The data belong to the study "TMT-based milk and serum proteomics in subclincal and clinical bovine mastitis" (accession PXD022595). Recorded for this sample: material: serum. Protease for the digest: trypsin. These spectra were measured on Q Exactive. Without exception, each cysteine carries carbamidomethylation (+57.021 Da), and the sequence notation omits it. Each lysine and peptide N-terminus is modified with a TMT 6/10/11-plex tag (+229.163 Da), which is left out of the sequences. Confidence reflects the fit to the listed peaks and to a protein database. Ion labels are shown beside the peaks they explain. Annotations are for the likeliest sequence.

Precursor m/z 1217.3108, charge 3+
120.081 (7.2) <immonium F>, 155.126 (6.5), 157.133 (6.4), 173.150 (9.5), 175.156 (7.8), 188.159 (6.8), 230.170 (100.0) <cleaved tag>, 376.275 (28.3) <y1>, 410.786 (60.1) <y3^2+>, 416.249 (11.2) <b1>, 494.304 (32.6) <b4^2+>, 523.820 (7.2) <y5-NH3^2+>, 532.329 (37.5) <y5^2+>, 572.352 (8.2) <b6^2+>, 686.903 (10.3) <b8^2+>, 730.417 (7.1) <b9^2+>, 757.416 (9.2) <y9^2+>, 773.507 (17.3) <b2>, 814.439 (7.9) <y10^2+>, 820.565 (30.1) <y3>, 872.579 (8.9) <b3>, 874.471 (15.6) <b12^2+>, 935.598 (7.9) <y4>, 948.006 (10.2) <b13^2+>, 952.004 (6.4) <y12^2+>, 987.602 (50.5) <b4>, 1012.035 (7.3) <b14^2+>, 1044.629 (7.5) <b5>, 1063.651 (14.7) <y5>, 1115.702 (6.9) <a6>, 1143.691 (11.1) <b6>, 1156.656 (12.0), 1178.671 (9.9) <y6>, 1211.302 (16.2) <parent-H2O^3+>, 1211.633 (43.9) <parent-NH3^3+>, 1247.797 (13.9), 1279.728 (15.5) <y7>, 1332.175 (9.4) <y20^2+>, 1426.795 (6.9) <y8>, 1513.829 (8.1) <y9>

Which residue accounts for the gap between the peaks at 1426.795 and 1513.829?
The residue matching the gap of 87.034 is serine (S), residue mass 87.032.

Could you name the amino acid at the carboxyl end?
Residue: lysine (K).

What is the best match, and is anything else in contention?
1) WKVDGVTQSSSNFQNSFTDQDSKK	99%

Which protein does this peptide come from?
IGK protein (IGK, Q05B55), residues 173 to 196 (shared; other genes: 1).